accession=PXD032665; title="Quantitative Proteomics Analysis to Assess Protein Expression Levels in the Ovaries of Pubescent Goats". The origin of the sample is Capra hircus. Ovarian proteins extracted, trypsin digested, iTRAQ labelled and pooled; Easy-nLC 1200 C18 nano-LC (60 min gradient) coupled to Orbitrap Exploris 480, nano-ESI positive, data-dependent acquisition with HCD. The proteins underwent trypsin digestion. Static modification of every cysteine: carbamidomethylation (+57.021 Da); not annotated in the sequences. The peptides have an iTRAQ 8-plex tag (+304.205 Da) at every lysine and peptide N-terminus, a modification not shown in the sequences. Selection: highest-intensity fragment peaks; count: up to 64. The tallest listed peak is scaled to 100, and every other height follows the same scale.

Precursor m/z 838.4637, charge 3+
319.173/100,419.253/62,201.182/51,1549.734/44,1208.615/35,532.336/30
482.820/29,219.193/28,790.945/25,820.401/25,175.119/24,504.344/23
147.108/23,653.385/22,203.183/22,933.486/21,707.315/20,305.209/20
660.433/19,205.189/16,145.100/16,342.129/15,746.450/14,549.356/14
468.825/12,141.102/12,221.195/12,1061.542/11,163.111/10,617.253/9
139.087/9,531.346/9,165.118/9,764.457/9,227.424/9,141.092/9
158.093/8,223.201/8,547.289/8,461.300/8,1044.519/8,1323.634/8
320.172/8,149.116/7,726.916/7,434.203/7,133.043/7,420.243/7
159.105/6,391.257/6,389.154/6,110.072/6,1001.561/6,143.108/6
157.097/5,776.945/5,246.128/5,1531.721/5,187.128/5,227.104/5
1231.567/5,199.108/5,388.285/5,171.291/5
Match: NLKPEDFQLLCLDGSR [good]
Modified residues: only the fixed ones | Elemental formula: C96[13C]14H181N29[15N]2O33S | Calculated mass: 2512.3569 Da | Bonds covered: 14 of 15 | Precursor neutral mass: 2512.369 Da | Order not fixed by the main ion series: G14-S15
Ions assigned: 133.043 -> immonium C(cam); 158.093 -> y1-NH3; 175.119 -> y1; 199.108 -> int PE-CO; 227.104 -> int PE; 319.173 -> y3; 342.129 -> int PED; 391.257 -> a1; 419.253 -> b1; 434.203 -> y4; 482.820 -> b3²⁺; 504.344 -> a2; 531.346 -> b4²⁺; 532.336 -> b2; 547.289 -> y5; 617.253 -> int PEDFQ; 653.385 -> b6²⁺; 707.315 -> y6; 726.916 -> b7²⁺; 790.945 -> b8²⁺; 820.401 -> y7; 933.486 -> y8; 1044.519 -> y9-NH3; 1061.542 -> y9; 1208.615 -> y10; 1323.634 -> y11; 1531.721 -> y13-H2O; 1549.734 -> y13